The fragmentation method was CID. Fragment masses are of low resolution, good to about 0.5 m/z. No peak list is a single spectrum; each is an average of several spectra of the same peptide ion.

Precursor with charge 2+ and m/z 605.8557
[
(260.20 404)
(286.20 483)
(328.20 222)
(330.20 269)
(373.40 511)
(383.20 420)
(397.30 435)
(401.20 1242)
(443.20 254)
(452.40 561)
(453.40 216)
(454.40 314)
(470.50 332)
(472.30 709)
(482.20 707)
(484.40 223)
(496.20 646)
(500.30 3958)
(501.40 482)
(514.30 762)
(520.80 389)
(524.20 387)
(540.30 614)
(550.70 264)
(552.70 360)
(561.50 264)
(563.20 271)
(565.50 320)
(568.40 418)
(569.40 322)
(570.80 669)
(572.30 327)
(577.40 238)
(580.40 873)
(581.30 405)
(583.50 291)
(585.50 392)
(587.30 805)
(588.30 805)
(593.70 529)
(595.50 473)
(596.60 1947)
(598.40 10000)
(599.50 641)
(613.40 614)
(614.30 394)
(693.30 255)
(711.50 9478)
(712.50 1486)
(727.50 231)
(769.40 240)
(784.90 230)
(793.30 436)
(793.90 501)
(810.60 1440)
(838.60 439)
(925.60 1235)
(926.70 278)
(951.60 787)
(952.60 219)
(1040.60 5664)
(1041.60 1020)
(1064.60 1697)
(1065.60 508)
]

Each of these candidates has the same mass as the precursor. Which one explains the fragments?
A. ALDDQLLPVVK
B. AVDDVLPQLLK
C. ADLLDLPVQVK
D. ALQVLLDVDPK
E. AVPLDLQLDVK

B.

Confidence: almost certain, 99%
Peak annotations: 260.20 -> y_2+, 286.20 -> b_3+, 373.40 -> y_3+, 383.20 -> b_4-H2O+, 401.20 -> b_4+, 472.30 -> a_5+, 482.20 -> b_5-H2O+, 484.40 -> y_4-NH3+, 500.30 -> b_5+, 501.40 -> y_4+, 580.40 -> y_5-H2O+, 596.60 -> precursor-H2O++, 598.40 -> y_5+, 599.50 -> y_5+ isotope, 613.40 -> b_6+, 711.50 -> y_6+, 712.50 -> y_6+ isotope, 810.60 -> y_7+, 838.60 -> b_8+, 925.60 -> y_8+, 926.70 -> y_8+ isotope, 951.60 -> b_9+, 952.60 -> b_9+ isotope, 1040.60 -> y_9+, 1041.60 -> y_9+ isotope, 1064.60 -> b_10+, 1065.60 -> b_10+ isotope